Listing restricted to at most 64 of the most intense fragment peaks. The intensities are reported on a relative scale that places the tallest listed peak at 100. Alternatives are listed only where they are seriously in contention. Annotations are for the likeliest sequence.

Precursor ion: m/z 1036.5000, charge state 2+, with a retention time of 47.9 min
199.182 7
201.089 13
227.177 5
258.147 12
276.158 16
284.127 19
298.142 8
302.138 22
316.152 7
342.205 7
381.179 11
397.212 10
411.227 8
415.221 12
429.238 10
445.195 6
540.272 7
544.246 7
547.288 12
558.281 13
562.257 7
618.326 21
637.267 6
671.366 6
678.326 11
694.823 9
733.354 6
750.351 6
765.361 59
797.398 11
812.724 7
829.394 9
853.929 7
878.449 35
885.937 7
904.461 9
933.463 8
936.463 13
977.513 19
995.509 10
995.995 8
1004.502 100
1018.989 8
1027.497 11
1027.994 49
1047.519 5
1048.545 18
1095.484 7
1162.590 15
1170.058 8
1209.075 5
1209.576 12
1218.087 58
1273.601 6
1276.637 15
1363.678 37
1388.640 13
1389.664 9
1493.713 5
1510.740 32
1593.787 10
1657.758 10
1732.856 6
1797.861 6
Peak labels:
- y2 +EK, 276.158
- y4 +RD, 547.288
- y5 +M, 678.326
- y6 +S, 765.361
- y7 +I, 878.449
- y8 +V, 977.513
- y9 +A, 1048.545
- y10 +N, 1162.590
- y11 +N, 1276.637
- y12 +S, 1363.678
- y13 +F, 1510.740
- y14 +M[+15.9949], 1657.758
- y14++, 829.394
- y15++ +L, 885.937
- y16++ +T, 936.463
- b2 +AE, 201.089
- b3 +T, 302.138
- b4 +L, 415.221
- b5 +M[+15.9949], 562.257
- b10, 1095.484
- y2-H2O, 258.147
- y13-NH3, 1493.713
- y14-CH4SO, 1593.787
- y14-CH4SO++, 797.398
- y15-CH4SO++, 853.929
- y16-CH4SO++, 904.461
- b3-H2O, 284.127
- b4-H2O, 397.212
- b5-H2O, 544.246
- prec-CH4SO++, 1004.502
- prec-H2O++, 1027.497
- prec-NH3++, 1027.994
Likeliest peptide: AETLM[+15.9949]FSNNAVISMRDEK
How sure: secure
PTMs: oxidation on M5
Calculated monoisotopic mass: 2070.9714 Da
Precursor error: +6.8 ppm
Protein: G protein-activated inward rectifier potassium channel 4 (KCNJ5, P48544)
Protein positions: 197-214
Neutral mass: 2070.985 Da
Order taken from the database: A1-E2, R15-D16, E17-K18

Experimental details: Derived from Homo sapiens. The peptides result from digestion with trypsin. Fragmented by HCD.